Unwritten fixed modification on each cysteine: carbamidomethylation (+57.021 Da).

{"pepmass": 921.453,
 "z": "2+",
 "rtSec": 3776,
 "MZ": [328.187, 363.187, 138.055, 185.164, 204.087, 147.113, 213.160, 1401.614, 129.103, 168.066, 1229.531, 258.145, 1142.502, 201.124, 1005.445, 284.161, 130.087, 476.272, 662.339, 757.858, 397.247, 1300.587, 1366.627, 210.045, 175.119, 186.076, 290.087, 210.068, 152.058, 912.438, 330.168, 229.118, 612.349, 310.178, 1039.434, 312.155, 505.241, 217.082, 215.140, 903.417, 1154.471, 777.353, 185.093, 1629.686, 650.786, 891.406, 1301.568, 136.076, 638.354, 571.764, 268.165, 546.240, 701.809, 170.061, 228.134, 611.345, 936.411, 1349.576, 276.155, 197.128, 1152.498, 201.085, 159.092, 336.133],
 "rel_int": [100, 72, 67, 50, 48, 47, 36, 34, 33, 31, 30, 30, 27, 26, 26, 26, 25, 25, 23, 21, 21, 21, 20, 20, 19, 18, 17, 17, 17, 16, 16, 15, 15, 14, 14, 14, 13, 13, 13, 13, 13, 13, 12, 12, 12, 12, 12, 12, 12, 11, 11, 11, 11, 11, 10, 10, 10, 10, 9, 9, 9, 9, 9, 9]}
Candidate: LVDITASHNNDGEISEK, 0.99
Modifications: none | Molecular formula: C76H124N22O31 | Calculated monoisotopic mass: 1840.8803 Da | Backbone bonds with an ion: 14 of 16 | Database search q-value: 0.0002 | Organism: Caenorhabditis elegans | Measured neutral mass: 1840.891 Da
Peak annotations:
- y1, 147.113
- y2, 276.155
- y3, 363.187
- y4, 476.272
- y6, 662.339
- y7, 777.353
- y8, 891.406
- y9, 1005.445
- y10, 1142.502
- y10++, 571.764
- y11, 1229.531
- y12, 1300.587
- y12++, 650.786
- y13, 1401.614
- y14++, 757.858
- b2, 213.160
- b3, 328.187
- b13, 1366.627
- y1-H2O, 129.103
- y1-NH3, 130.087
- y2-H2O, 258.145
- b3-H2O, 310.178
- b13-NH3, 1349.576
- a2, 185.164
- parent-H2O++, 912.438
- internal-IT-H2O, 197.128
- internal-IS, 201.124
- internal-IT, 215.140
- internal-SE, 217.082
- internal-DI, 229.118
- internal-DIT-H2O, 312.155
- internal-DIT, 330.168

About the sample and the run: Species in the dataset: Caenorhabditis elegans and Homo sapiens. Proteolytic enzyme: trypsin. Spectra from Q Exactive HF, fragmentation method HCD.